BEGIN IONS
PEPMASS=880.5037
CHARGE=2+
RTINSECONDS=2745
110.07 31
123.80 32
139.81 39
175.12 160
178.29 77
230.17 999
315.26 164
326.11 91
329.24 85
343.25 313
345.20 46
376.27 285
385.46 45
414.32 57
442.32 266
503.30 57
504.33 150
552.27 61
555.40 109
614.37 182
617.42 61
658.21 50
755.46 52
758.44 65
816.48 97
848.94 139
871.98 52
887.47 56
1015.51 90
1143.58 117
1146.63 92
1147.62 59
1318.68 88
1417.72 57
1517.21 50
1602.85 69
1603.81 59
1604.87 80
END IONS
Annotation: 376.27 -> y1 +K[TMT6plex] | 504.33 -> y2 +Q | 617.42 -> y3 +L | 1146.63 -> y8 | 1318.68 -> y10 +GN[Deamidated] | 343.25 -> b1 +[TMT6plex]-I | 442.32 -> b2 +V | 614.37 -> b4 +GN[Deamidated] | 887.47 -> b7 +GSE | 1015.51 -> b8 +Q | 1143.58 -> b9 +Q | 315.26 -> a1 | 414.32 -> a2 | 871.98 -> p-NH3(2+) | 230.17 -> intact tag
Best match: [TMT6plex]-IVGN[Deamidated]GSEQQLQK[TMT6plex], 98%
Elemental formula: C70[13C]8H132N18[15N]2O25
Monoisotopic mass: 1758.9882 Da
Matched intensity: 65%
Bond coverage: 8 of 11
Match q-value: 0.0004
Neutral mass: 1758.993 Da
Order taken from the database: G3-N4, G5-E7

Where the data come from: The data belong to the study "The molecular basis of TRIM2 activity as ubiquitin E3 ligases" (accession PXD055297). Species listed for the study: Homo sapiens and Mus musculus. Sample conditions: method: TMT isobaric labelling, high pH reversed-phase fractionation, nanoLC-MS/MS DDA; fraction: fraction 11. The proteins had been digested by trypsin. Spectra were acquired by HCD fragmentation.